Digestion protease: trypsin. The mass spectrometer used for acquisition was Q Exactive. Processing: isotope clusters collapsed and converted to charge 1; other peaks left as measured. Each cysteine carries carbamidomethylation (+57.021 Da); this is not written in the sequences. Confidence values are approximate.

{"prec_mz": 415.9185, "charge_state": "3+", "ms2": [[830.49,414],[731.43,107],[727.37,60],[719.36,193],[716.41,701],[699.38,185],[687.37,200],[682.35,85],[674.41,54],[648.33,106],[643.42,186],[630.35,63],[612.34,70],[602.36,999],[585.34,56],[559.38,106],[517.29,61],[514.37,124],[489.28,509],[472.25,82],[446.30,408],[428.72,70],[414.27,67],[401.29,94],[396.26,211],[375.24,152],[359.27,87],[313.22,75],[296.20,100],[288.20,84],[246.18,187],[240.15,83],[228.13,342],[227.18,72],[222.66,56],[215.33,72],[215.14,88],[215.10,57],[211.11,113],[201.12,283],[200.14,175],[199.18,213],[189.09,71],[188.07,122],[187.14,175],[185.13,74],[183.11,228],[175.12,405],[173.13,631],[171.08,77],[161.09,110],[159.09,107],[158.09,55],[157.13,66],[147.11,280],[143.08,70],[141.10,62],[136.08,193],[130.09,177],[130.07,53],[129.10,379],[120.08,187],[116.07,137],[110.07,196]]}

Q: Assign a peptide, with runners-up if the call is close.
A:
1. KALTTGDISLVK - confident, 99%

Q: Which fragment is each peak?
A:
129.10 → y1-H2O
130.09 → y1-NH3
147.11 → y1
183.11 → b2-NH3
200.14 → b2
215.14 → y4-NH3^2+
246.18 → y2
296.20 → b3-NH3
313.22 → b3
359.27 → y3
396.26 → b4-H2O
414.27 → b4
446.30 → y4
559.38 → y5
674.41 → y6
687.37 → b7
731.43 → y7